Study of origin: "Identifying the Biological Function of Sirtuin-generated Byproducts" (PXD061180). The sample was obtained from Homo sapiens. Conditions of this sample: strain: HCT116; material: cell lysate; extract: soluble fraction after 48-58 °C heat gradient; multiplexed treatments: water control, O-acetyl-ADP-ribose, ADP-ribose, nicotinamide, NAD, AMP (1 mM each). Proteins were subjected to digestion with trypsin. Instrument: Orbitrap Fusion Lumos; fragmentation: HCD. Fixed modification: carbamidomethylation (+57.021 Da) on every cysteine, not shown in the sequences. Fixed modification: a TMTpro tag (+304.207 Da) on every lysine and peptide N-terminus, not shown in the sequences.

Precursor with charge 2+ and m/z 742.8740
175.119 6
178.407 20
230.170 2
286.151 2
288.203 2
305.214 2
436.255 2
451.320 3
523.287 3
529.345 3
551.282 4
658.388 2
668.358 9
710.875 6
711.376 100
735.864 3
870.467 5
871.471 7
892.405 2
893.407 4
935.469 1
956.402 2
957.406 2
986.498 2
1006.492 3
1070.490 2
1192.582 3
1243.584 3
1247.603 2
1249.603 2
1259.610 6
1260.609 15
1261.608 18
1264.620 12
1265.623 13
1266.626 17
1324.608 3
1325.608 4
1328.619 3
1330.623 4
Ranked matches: {"MDM[+15.9949]EEIIQR": "90%"}
Mods: oxidation on M3; Formula: C55[13C]7H106N14[15N]2O21S2; Theoretical neutral mass: 1483.7335 Da; Mass error: -0.1 ppm; Explained intensity: 13%; Backbone bonds with an ion: 5 of 8; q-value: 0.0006; Protein match: Polyadenylate-binding protein-interacting protein 1 (PAIP1, Q9H074); Neutral mass: 1483.733 Da; Order taken from the database: M3-E4, I6-Q8
Fragment matches: 175.119 y(1), 529.345 y(4), 658.388 y(5), 436.255 b(1), 551.282 b(2), 956.402 b(5), 286.151 y(2)-NH3, 870.467 y(7)-CH4SO, 892.405 b(5)-CH4SO, 523.287 a(2), 710.875 parent-CH4SO²⁺, 305.214 intact tag, 957.406 b(5) iso1